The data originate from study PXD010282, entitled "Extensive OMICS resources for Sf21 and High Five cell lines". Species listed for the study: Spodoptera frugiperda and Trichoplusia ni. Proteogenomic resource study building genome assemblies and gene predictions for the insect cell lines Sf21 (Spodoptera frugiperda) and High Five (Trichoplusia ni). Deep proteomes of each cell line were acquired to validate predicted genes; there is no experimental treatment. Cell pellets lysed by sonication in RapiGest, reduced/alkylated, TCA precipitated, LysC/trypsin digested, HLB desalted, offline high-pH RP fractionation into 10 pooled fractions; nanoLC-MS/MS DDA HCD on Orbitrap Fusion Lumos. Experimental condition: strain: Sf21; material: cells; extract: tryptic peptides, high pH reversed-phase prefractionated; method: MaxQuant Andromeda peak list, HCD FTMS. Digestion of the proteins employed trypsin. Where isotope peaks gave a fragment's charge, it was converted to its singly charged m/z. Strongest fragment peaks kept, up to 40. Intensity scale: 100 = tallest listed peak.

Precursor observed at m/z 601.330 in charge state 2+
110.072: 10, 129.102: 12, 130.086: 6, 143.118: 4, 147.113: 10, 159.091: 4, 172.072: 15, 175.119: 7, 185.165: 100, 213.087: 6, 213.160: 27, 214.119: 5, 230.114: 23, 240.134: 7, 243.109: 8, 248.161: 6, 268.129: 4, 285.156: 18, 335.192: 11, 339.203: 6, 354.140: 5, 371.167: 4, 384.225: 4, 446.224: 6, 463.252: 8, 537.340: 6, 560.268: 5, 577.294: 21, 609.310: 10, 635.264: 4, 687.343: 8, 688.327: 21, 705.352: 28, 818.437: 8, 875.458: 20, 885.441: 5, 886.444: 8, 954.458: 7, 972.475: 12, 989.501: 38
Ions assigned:
147.113 → y(1) +K
248.161 → y(2) +T
335.192 → y(3) +S
463.252 → y(4) +Q
577.294 → y(5) +N
705.352 → y(6) +Q
818.437 → y(7) +I
875.458 → y(8) +G
989.501 → y(9) +N
213.160 → b(2) +LV
384.225 → b(4) +NG
129.102 → y(1)-H2O
130.086 → y(1)-NH3
446.224 → y(4)-NH3
560.268 → y(5)-NH3
687.343 → y(6)-H2O
688.327 → y(6)-NH3
972.475 → y(9)-NH3
185.165 → a(2)
172.072 → internal NG
214.119 → internal VN
243.109 → internal QN
285.156 → internal NGI
371.167 → internal QNQ
Proposed sequence: LVNGIQNQSTK
How sure: 99%
Modifications: none; Calculated mass: 1200.6463 Da; Explained intensity: 78%; Bond coverage: 9 of 10; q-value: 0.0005; Protein match: SFRICE_019797 (SFRICE_019797, A0A2H1WT42); Protein's organism: Spodoptera frugiperda; Precursor neutral mass: 1200.645 Da; Stretches of unproven order: L1-V2